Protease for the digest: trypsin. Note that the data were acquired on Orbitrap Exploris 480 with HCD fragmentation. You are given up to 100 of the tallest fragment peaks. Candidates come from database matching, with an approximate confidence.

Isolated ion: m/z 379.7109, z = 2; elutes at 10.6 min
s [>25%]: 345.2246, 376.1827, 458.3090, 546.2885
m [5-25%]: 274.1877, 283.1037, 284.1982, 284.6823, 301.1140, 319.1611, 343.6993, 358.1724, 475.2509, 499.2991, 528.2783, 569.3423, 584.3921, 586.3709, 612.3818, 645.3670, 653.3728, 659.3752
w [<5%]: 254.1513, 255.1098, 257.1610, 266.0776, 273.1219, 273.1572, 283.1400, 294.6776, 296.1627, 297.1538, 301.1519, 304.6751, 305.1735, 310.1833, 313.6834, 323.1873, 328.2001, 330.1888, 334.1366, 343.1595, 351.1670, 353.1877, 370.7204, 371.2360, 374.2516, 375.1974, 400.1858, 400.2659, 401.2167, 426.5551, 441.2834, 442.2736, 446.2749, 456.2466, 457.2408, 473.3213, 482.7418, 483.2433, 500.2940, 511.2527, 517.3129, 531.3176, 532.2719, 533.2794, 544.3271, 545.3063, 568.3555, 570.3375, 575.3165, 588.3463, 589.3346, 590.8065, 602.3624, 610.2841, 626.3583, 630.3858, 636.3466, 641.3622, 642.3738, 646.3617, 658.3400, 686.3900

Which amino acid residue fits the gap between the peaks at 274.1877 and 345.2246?
The difference is 71.0369, which corresponds to alanine (A), residue mass 71.0371.

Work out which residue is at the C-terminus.
Arginine (R).

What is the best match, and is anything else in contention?
DGQLAVR [confident, 98%]

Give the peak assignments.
{"y2-NH3": 257.1610, "a3": 273.1219, "y2": 274.1877, "b3-H2O": 283.1037, "internal-LAV": 284.1982, "b3": 301.1140, "y6-NH3²⁺": 313.6834, "y3-NH3": 328.2001, "y3": 345.2246, "y4-NH3": 441.2834, "y4": 458.3090, "y5-NH3": 569.3423, "y5": 586.3709, "y6-NH3": 626.3583}

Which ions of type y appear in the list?
y2, y3, y4 and y5.